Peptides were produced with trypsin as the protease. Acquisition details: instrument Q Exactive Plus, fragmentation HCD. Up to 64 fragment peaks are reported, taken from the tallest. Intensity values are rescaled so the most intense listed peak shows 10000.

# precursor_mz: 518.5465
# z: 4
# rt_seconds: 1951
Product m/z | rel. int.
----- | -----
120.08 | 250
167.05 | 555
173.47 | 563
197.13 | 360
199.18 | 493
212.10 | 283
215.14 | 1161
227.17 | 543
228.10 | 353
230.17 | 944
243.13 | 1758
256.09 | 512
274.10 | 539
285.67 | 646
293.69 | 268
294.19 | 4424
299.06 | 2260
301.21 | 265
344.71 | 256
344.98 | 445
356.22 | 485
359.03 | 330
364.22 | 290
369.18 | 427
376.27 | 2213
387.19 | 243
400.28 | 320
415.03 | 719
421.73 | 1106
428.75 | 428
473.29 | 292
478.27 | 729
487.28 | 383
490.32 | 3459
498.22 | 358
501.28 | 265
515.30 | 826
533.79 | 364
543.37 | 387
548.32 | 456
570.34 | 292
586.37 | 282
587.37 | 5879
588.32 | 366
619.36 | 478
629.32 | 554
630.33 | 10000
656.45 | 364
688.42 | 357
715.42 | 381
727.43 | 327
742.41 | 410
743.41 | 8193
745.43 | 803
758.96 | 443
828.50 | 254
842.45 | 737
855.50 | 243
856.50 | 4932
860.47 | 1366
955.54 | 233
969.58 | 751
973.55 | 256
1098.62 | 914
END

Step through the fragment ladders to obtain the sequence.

Precursor at m/z 518.5465 and 4+, hence neutral mass 2070.157 Da.

y-ion ladder, read starting at the C-terminus, from H2O plus a proton (19.018):
y1 376.27: +357.25 = K(+229.16)
y2 490.32: +114.05 = N
y3 587.37: +97.05 = P
y4 688.42: +101.05 = T
y6 860.47: +172.05 = a gap (could be D + G, in either order)
y7 973.55: +113.08 = L/I
Delta (MH+ - last y): 1097.61 = a gap, not read here

b-ion series, N-terminus onward, starting at 1.007 (a proton):
b1 301.21: +300.20 = A with the terminal +229.16
b2 400.28: +99.07 = V
b3 515.30: +115.02 = D
b4 630.33: +115.03 = D
b5 743.41: +113.08 = L/I
b6 856.50: +113.09 = L/I
b7 969.58: +113.08 = L/I
b8 1098.62: +129.04 = E

Sequence with mass gaps: [TMT6plex]-AVDDLLLEL{172.05}TPNK[TMT6plex]. L stands for leucine or isoleucine, which have the same mass.

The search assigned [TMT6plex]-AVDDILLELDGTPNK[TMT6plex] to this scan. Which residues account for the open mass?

The gap of 172.05 is DG, calculated 172.048.
Peptide mass: 2070.161 Da (calculated).

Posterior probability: 99%
Annotated peaks:
199.18	internal-IL-28
212.10	internal-PN
215.14	internal-LE-28
227.17	internal-IL
230.17	tag ion
243.13	internal-LE
256.09	internal-DGT-18
274.10	internal-DGT
285.67	y3-17^2
294.19	y3^2
301.21	b1
344.71	y4^2
356.22	internal-LLE
364.22	y5-18^2
376.27	y1
387.19	internal-LDGT
400.28	b2
421.73	y6-18^2
473.29	y2-17
478.27	y7-18^2
487.28	y7^2
490.32	y2
515.30	b3
570.34	y3-17
587.37	y3
630.33	b4
688.42	y4
715.42	a5
727.43	y5-18
743.41	b5
828.50	a6
842.45	y6-18
856.50	b6
860.47	y6
955.54	y7-18
969.58	b7
973.55	y7
1098.62	b8